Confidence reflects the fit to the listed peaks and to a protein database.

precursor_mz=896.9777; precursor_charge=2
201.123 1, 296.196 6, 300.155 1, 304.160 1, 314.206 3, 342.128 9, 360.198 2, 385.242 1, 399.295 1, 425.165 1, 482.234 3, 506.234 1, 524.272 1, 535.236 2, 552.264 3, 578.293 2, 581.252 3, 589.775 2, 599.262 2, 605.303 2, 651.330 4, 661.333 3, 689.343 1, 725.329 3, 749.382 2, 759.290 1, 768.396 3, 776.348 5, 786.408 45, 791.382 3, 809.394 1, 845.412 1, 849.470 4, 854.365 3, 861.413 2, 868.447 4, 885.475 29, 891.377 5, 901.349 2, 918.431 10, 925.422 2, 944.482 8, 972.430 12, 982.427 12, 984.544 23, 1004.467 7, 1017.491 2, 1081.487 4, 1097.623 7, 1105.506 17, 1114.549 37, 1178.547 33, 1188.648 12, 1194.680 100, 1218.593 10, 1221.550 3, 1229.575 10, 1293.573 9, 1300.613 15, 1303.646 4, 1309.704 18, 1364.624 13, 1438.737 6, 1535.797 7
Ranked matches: {"VGTPEDPIVVPSLEGQR": "confident"}
PTMs: none
Chemical formula: C78H129N21O27
Monoisotopic mass: 1791.9367 Da
Share of listed intensity explained: 51%
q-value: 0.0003
Precursor neutral mass: 1791.941 Da
Peak annotations:
201.123 1 <int. SL>, 296.196 6 <int. VVP>, 300.155 1 <int. LEG>, 304.160 1 <unassigned>, 314.206 3 <unassigned>, 342.128 9 <int. PED>, 360.198 2 <y3>, 385.242 1 <unassigned>, 399.295 1 <unassigned>, 425.165 1 <unassigned>, 482.234 3 <unassigned>, 506.234 1 <unassigned>, 524.272 1 <unassigned>, 535.236 2 <unassigned>, 552.264 3 <int. PEDPI>, 578.293 2 <unassigned>, 581.252 3 <b6-H2O>, 589.775 2 <unassigned>, 599.262 2 <b6>, 605.303 2 <unassigned>, 651.330 4 <int. PEDPIV>, 661.333 3 <unassigned>, 689.343 1 <y6>, 725.329 3 <unassigned>, 749.382 2 <unassigned>, 759.290 1 <unassigned>, 768.396 3 <y14++>, 776.348 5 <unassigned>, 786.408 45 <y7>, 791.382 3 <b8-H2O>, 809.394 1 <b8>, 845.412 1 <unassigned>, 849.470 4 <unassigned>, 854.365 3 <unassigned>, 861.413 2 <unassigned>, 868.447 4 <y8-NH3>, 885.475 29 <y8>, 891.377 5 <unassigned>, 901.349 2 <unassigned>, 918.431 10 <unassigned>, 925.422 2 <unassigned>, 944.482 8 <unassigned>, 972.430 12 <unassigned>, 982.427 12 <unassigned>, 984.544 23 <y9>, 1004.467 7 <unassigned>, 1017.491 2 <unassigned>, 1081.487 4 <unassigned>, 1097.623 7 <y10>, 1105.506 17 <unassigned>, 1114.549 37 <unassigned>, 1178.547 33 <unassigned>, 1188.648 12 <unassigned>, 1194.680 100 <y11>, 1218.593 10 <unassigned>, 1221.550 3 <unassigned>, 1229.575 10 <unassigned>, 1293.573 9 <unassigned>, 1300.613 15 <unassigned>, 1303.646 4 <unassigned>, 1309.704 18 <y12>, 1364.624 13 <unassigned>, 1438.737 6 <y13>, 1535.797 7 <y14>

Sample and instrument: Sample source (organism): Polytomella sp. SAG 198.80. The sample: strain: SAG 198.80; material: cells; medium: HBP medium with butyrate (1 gC/L); time: exponential growth phase. Protease: trypsin. Spectra were acquired on Q Exactive HF.